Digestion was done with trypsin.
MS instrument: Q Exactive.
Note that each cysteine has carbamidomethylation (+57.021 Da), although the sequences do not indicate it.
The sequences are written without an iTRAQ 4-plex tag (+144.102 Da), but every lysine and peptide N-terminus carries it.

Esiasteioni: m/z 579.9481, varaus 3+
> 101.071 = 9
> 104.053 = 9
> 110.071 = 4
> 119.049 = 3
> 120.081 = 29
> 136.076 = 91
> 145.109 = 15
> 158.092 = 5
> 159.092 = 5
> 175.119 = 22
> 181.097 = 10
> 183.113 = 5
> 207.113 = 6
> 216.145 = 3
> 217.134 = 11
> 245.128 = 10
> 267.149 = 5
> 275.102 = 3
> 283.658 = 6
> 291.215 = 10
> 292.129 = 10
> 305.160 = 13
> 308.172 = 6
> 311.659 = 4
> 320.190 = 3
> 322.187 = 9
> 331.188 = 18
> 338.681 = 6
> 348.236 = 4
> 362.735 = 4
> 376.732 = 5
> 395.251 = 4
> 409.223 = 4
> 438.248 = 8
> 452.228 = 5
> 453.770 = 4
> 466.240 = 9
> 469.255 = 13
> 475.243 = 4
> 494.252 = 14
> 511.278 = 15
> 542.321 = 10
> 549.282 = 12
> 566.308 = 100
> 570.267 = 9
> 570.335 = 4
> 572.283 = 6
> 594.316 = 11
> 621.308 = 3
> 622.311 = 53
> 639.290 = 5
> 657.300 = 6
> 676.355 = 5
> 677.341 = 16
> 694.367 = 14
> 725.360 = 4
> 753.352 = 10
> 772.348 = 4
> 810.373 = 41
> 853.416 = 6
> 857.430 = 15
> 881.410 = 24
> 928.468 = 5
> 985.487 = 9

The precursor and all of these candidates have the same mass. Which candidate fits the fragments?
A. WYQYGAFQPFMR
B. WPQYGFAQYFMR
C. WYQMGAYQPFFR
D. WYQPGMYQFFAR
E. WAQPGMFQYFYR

WYQMGAYQPFFR, labeled C.

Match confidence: 99%
Fragment assignments: 175.119 -> y1, 322.187 -> y2, 469.255 -> y3, 566.308 -> y4, 283.658 -> y4(2+), 694.367 -> y5, 857.430 -> y6, 928.468 -> y7, 985.487 -> y8, 331.188 -> b1, 494.252 -> b2, 622.311 -> b3, 753.352 -> b4, 810.373 -> b5, 881.410 -> b6, 158.092 -> y1-NH3, 305.160 -> y2-NH3, 452.228 -> y3-NH3, 549.282 -> y4-NH3, 677.341 -> y5-NH3, 594.316 -> a3, 725.360 -> a4, 853.416 -> a6, 217.134 -> int. PF-CO, 245.128 -> int. PF, 292.129 -> int. YQ, 101.071 -> Q immonium, 104.053 -> M immonium, 120.081 -> F immonium, 136.076 -> Y immonium, 159.092 -> W immonium, 145.109 -> tag ion